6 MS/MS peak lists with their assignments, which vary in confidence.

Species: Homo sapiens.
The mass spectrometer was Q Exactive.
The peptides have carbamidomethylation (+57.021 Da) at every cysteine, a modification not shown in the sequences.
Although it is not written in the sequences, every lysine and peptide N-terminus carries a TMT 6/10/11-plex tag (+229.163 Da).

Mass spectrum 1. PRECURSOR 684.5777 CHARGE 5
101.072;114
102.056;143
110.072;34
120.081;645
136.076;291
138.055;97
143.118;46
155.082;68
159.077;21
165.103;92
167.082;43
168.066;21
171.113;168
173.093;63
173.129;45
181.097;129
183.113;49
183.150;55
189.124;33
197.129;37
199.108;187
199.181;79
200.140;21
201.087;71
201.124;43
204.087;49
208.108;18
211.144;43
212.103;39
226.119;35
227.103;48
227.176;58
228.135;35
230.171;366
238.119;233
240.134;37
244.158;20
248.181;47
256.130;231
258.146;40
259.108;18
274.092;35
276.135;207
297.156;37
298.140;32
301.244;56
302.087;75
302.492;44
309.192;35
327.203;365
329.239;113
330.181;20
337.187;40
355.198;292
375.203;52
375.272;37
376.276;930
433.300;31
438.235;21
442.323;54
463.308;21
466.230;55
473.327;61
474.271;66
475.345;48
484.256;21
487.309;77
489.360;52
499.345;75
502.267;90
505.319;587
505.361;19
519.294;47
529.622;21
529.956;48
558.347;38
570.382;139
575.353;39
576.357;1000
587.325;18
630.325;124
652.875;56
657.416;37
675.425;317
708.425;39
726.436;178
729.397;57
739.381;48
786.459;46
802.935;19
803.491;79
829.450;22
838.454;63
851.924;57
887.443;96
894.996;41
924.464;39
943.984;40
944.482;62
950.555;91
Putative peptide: unassigned

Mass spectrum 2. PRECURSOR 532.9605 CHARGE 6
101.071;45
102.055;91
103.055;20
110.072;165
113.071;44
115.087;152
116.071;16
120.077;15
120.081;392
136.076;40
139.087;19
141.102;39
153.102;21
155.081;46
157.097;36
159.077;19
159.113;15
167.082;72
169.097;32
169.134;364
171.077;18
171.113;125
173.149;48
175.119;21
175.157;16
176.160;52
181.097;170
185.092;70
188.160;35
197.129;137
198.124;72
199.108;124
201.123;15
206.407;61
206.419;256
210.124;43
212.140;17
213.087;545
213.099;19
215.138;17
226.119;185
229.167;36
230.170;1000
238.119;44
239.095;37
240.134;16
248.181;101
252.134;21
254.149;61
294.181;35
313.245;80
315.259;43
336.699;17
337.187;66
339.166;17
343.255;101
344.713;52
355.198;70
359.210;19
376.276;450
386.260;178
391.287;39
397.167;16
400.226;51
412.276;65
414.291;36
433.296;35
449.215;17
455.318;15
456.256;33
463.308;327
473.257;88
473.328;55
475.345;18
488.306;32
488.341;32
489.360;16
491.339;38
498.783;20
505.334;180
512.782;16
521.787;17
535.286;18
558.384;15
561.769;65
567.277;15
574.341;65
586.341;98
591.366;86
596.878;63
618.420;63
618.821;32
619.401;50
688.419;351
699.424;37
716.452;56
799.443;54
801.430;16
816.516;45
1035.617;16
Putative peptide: IACRS[Phospho]PQPDPVGTPTIFKPQSK via the M+1 peak
Est. probability: 99%
Explained intensity: 41% | From protein: Proliferation marker protein Ki-67 (MKI67, P46013)
Interpreted peaks:
376.276: y1
463.308: y2
591.366: y3
688.419: y4
344.713: y4^2
596.878: y6^2
343.255: b1
414.291: b2
449.215: b5^2
561.769: b7^2
799.443: b5-98
400.226: b5-98^2
512.782: b7-98^2
618.821: b9-98^2
315.259: a1
254.149: int(PVG)
355.198: int(PVGT)
567.277: int(PDPVGT)
618.420: int(IFK)
816.516: int(PTIFK)
101.071: Imm-Q
120.081: Imm-F
230.170: intact tag

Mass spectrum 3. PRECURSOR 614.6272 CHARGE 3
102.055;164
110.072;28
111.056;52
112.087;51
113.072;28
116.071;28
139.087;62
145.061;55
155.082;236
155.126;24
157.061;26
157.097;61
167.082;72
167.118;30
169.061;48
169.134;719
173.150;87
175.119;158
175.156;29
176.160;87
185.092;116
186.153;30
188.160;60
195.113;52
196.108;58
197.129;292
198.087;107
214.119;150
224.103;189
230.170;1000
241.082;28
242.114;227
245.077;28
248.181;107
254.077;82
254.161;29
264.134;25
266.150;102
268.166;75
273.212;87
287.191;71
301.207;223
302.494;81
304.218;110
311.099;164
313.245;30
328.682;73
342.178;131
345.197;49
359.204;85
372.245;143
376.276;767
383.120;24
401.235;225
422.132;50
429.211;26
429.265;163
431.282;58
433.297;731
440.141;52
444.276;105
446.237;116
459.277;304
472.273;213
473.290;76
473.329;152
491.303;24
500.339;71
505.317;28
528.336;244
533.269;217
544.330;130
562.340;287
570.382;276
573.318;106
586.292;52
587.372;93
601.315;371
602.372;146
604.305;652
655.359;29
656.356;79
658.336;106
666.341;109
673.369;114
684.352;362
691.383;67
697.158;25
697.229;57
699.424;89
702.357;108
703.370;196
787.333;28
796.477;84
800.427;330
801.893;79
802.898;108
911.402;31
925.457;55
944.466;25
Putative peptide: unknown

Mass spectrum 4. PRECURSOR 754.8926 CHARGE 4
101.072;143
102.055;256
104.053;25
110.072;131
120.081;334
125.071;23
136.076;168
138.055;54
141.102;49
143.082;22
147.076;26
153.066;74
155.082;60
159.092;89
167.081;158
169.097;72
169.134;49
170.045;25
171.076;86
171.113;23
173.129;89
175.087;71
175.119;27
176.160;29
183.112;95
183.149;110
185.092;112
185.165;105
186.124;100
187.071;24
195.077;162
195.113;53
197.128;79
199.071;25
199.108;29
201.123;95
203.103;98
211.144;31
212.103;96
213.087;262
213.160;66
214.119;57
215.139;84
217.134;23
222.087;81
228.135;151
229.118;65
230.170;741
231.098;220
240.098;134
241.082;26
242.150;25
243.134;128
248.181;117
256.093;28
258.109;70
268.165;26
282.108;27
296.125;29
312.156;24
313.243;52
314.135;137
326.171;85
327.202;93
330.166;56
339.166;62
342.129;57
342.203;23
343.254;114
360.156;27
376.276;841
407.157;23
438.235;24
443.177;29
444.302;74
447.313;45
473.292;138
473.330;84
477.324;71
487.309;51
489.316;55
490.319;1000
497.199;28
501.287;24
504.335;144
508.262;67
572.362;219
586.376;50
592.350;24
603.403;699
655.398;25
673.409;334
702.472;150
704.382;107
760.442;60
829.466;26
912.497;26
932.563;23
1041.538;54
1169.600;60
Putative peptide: none found

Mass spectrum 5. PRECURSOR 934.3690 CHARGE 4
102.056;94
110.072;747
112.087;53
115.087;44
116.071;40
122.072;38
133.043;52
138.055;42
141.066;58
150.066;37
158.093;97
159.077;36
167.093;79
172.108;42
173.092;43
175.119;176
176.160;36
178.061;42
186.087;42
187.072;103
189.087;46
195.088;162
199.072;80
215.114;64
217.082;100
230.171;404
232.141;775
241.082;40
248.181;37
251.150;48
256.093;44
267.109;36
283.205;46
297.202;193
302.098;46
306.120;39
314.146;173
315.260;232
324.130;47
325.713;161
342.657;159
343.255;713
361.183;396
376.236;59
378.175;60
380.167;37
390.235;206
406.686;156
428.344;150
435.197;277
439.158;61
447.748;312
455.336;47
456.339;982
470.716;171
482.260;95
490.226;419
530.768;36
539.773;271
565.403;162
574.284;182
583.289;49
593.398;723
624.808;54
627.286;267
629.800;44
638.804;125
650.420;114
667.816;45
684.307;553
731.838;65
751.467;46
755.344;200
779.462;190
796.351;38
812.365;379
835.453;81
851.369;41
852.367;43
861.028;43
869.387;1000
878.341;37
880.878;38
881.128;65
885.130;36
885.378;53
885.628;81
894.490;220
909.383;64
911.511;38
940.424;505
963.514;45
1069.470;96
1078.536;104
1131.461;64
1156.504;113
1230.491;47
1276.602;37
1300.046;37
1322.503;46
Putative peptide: LIHGEDS[Phospho]DS[Phospho]EGEEEGRGSSGCSEAGGAGHEEGR via the M+1 peak
Est. probability: 85%
Runners-up: LIHGEDS[Phospho]DSEGEEEGRGS[Phospho]SGCSEAGGAGHEEGR via the M+1 peak - 5%; LIHGEDS[Phospho]DSEGEEEGRGSS[Phospho]GCSEAGGAGHEEGR via the M+1 peak - 5%
Explained intensity: 88% | From protein: (E3-independent) E2 ubiquitin-conjugating enzyme (UBE2O, Q9C0C9)
Interpreted peaks (first sequence):
175.119: y1
232.141: y2
361.183: y3
490.226: y4
627.286: y5
314.146: y5^2
684.307: y6
342.657: y6^2
755.344: y7
378.175: y7^2
812.365: y8
406.686: y8^2
869.387: y9
435.197: y9^2
940.424: y10
470.716: y10^2
1069.470: y11
1156.504: y12
880.878: y18^2
909.383: y19^2
1131.461: y23^2
343.255: b1
456.339: b2
593.398: b3
297.202: b3^2
650.420: b4
325.713: b4^2
779.462: b5
390.235: b5^2
894.490: b6
447.748: b6^2
158.093: y1-17
215.114: y2-17
851.369: y9-18
852.367: y9-17
1230.491: y25-98^2
963.514: b7-98
482.260: b7-98^2
1078.536: b8-98
539.773: b8-98^2
315.260: a1
428.344: a2
565.403: a3
751.467: a5
159.077: int(GE-28)
167.093: int(HG-28)
186.087: int(AGG)
187.072: int(GE)
189.087: int(SE-28)
195.088: int(HG)
199.072: int(SE-18)
217.082: int(SE)
251.150: int(IH)
267.109: int(HE)
302.098: int(GED)
306.120: int(HGE-18)
324.130: int(HGE)
439.158: int(HGED)
102.056: Imm-E
110.072: Imm-H
112.087: Imm-R-17
133.043: Imm-C(cam)
230.171: intact tag

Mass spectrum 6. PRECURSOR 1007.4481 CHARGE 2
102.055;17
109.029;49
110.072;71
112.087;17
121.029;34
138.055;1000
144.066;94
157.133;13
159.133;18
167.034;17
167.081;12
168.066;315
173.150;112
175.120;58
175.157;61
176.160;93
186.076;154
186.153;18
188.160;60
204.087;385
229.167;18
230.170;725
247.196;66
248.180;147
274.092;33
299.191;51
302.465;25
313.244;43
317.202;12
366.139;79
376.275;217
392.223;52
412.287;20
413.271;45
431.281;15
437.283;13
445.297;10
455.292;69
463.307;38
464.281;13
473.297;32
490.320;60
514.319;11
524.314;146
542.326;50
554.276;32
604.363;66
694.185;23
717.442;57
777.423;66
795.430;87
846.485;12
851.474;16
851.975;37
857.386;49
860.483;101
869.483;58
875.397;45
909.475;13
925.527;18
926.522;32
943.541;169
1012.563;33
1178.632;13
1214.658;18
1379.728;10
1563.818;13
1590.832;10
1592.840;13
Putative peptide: none found